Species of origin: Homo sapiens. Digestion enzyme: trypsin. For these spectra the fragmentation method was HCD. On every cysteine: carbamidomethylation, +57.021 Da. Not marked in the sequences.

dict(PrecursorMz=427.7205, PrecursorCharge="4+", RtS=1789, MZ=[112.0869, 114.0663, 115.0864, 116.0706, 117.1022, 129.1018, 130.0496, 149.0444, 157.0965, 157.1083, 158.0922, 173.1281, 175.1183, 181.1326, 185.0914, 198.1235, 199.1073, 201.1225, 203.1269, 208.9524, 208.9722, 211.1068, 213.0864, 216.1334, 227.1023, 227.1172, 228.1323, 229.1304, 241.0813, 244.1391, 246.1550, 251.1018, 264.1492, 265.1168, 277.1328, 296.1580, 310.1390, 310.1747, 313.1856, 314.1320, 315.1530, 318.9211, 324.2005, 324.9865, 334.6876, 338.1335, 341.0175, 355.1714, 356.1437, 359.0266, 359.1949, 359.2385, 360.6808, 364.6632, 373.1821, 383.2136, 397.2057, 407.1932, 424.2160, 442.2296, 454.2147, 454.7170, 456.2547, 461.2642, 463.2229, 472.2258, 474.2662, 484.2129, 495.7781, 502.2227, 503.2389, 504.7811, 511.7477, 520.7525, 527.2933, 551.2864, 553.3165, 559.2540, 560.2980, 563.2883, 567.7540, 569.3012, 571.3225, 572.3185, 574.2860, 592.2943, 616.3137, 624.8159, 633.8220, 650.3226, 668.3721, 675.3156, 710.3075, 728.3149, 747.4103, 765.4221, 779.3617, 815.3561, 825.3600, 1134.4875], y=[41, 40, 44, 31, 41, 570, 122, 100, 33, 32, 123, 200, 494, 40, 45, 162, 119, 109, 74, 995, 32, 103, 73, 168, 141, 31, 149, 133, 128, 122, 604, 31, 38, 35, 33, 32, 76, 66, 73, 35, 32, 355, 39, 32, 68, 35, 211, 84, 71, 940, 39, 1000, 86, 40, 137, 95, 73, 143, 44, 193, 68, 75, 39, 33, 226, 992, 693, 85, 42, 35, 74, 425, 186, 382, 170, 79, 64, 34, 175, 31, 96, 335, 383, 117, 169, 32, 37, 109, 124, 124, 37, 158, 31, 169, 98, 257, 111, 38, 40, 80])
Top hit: KSPEEESRPPPDLAR
Assignment confidence: confident
PTMs: none
Formula: C72H118N22O26
Error: -3.4 ppm
From protein: RNA polymerase II-associated protein 1 (RPAP1, Q9BWH6)
Location: 518-532
Organism: Homo sapiens
Observed mass: 1706.853 Da
Residues the ladder does not order: K1-S2
Explained peaks: immonium R-NH3 at 112.0869; b3++ at 157.0965; y1-H2O at 157.1083; y1-NH3 at 158.0922; y1 at 175.1183; int. SP at 185.0914; b2-H2O at 198.1235; b2-NH3 at 199.1073; int. PD at 213.0864; b2 at 216.1334; int. PE at 227.1023; y2-NH3 at 229.1304; int. SR at 244.1391; y2 at 246.1550; b5-H2O++ at 277.1328; b3-NH3 at 296.1580; int. PPD at 310.1390; b3 at 313.1856; int. SPE at 314.1320; b8+++ at 315.1530; y6++ at 334.6876; int. PEE-H2O at 338.1335; int. ESR-H2O at 355.1714; int. PEE at 356.1437; y3 at 359.2385; int. ESR at 373.1821; y7++ at 383.2136; int. PDLA at 397.2057; int. PPPD at 407.1932; b4-H2O at 424.2160; b4 at 442.2296; y4-H2O at 456.2547; y8++ at 461.2642; b8-H2O++ at 463.2229; b8++ at 472.2258; y4 at 474.2662; y9-H2O++ at 495.7781; int. EESR at 502.2227; y9++ at 504.7811; b9-H2O++ at 511.7477; b9++ at 520.7525; y10-H2O++ at 560.2980; y10++ at 569.3012; y5 at 571.3225; y11-H2O++ at 624.8159; y11++ at 633.8220; y6 at 668.3721; b12++ at 675.3156; int. PEEESR at 728.3149; y7-H2O at 747.4103; y7 at 765.4221